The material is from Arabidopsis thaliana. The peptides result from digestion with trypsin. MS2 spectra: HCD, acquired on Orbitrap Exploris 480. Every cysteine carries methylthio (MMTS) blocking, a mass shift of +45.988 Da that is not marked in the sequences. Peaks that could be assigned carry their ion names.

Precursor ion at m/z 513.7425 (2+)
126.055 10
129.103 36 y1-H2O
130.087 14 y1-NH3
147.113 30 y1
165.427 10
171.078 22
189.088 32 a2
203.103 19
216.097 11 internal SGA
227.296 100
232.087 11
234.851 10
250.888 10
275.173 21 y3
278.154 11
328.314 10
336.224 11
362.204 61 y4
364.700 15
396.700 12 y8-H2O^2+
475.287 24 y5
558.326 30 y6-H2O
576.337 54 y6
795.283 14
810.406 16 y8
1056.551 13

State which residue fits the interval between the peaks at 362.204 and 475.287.
The separation is 113.083, consistent with leucine or isoleucine (L/I) at residue mass 113.084.

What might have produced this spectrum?
ESSM[Oxidation]TLSGAK [99%]

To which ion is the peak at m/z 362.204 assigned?
The signal at m/z 362.204 corresponds to y4, namely the last 4 residues (SGAK), charge 1+.

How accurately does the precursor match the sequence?
The computed m/z is 513.7422; the error is therefore +0.5 ppm.

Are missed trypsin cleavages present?
None were missed.

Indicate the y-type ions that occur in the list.
y1, y3, y4, y5, y6 and y8.